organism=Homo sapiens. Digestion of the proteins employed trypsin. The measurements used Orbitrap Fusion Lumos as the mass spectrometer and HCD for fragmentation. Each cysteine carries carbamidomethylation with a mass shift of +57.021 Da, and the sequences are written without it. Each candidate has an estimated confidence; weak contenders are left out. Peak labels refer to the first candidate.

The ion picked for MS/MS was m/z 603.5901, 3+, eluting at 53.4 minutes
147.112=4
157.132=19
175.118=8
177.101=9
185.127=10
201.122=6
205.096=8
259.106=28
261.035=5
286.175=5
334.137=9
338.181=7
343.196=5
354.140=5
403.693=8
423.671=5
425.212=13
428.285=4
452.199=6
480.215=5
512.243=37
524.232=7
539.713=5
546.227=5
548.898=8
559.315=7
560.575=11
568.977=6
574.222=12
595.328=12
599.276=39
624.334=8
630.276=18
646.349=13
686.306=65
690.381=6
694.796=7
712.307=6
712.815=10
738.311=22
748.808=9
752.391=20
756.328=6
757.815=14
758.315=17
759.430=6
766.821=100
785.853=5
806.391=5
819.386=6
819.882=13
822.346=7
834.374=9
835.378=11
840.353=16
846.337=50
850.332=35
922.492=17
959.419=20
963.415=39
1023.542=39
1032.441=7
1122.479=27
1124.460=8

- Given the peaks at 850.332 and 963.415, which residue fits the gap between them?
  The two peaks differ by 113.083; this matches leucine or isoleucine (L/I), residue mass 113.084.

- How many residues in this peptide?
  Peptide length = 15 residues.

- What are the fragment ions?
  175.118 -> y1, 338.181 -> y2, 425.212 -> y3, 512.243 -> y4, 599.276 -> y5, 686.306 -> y6, 846.337 -> y7, 423.671 -> y7++, 959.419 -> y8, 480.215 -> y8++, 1122.479 -> y9, 630.276 -> y10++, 694.796 -> y11++, 738.311 -> y12++, 766.821 -> y13++, 840.353 -> y14++, 560.575 -> y14+++, 334.137 -> b3, 850.332 -> b7, 963.415 -> b8, 757.815 -> y13-H2O++, 758.315 -> y13-NH3++, 259.106 -> b2-H2O, 177.101 -> internal FG-CO, 205.096 -> internal FG, 354.140 -> internal SEH

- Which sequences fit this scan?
  [Acetyl]-SFGSEHYLCSSSSYR (confidence 0.99)